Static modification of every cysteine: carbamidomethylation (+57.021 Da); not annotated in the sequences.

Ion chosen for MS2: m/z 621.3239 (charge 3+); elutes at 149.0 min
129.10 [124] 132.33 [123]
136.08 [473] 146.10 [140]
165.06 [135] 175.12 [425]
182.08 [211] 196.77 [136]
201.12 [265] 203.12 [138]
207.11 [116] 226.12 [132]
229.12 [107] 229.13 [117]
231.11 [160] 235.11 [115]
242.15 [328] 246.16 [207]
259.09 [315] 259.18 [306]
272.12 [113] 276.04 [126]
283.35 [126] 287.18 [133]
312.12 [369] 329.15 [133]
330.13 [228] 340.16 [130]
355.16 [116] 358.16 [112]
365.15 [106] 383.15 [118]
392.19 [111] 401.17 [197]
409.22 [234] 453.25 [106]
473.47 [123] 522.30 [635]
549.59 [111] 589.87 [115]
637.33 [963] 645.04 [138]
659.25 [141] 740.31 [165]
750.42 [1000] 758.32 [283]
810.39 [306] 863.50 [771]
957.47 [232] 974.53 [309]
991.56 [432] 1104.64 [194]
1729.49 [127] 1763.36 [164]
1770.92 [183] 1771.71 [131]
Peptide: EEAAEEVLQILDLYAR (confidence 0.99)
Mods: none; Elemental formula: C82H132N20O29; Calculated mass: 1860.9469 Da; Matched intensity: 68%; Backbone bonds with an ion: 13 of 15; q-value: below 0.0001; Organism: Dicentrarchus labrax; Residues the ladder does not order: none
Interpreted peaks:
136.08  immonium Y
175.12  y(1)+
201.12  int(EV-CO)
207.11  int(YA-CO)
229.12  int(EV)
229.13  y(2)-NH3+
235.11  int(YA)
242.15  int(LQ)
246.16  y(2)+
259.09  b(2)+
272.12  int(EAA)
312.12  b(3)-H2O+
330.13  b(3)+
358.16  int(EEV)
383.15  b(4)-H2O+
392.19  y(3)-NH3+
401.17  b(4)+
409.22  y(3)+
522.30  y(4)+
637.33  y(5)+
659.25  b(6)+
740.31  b(7)-H2O+
750.42  y(6)+
758.32  b(7)+
863.50  y(7)+
974.53  y(8)-NH3+
991.56  y(8)+
1104.64  y(9)+

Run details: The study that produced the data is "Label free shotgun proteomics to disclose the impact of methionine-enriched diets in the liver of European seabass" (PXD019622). The biological source of the sample is Dicentrarchus labrax. Experimental condition: material: liver; time: 85 days of feeding. The protein sample was treated with trypsin for digestion. The experiment used Q Exactive as its mass spectrometer.